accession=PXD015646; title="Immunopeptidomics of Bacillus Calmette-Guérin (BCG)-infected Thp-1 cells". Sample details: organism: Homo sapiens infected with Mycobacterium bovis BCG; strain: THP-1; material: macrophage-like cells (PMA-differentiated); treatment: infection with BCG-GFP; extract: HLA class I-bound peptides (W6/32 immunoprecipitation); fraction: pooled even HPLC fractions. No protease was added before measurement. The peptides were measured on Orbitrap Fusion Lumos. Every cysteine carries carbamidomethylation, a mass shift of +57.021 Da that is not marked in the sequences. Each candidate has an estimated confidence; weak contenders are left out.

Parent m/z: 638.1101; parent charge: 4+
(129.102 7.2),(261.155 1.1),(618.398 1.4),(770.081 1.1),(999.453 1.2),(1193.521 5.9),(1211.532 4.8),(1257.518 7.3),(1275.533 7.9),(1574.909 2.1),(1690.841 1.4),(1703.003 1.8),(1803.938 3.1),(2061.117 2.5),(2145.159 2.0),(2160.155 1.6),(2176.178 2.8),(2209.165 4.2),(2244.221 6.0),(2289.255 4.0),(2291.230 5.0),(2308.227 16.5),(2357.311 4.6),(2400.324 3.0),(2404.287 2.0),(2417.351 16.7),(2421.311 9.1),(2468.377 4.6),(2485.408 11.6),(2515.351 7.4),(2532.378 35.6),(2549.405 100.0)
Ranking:
- KIVMNM(+15.99)NKSTRAHYLKKTKKN | 0.55
- KIVM(+15.99)NMNKSTRAHYLKKTKKN | 0.45
Source protein: Very-long-chain 3-oxoacyl-CoA reductase (HSD17B12, Q53GQ0)
Precursor neutral mass: 2548.411 Da
Fragment matches (top candidate): {"y2": 261.155, "y5": 618.398, "y19^3": 770.081, "y13": 1574.909, "b14": 1690.841, "y14": 1703.003, "b15": 1803.938, "y18-64": 2145.159, "y18": 2209.165, "y19-64": 2244.221, "b19": 2289.255, "y19": 2308.227, "y20-64": 2357.311, "b20-17": 2400.324, "y20-17": 2404.287, "b20": 2417.351, "y20": 2421.311, "precursor": 2549.405}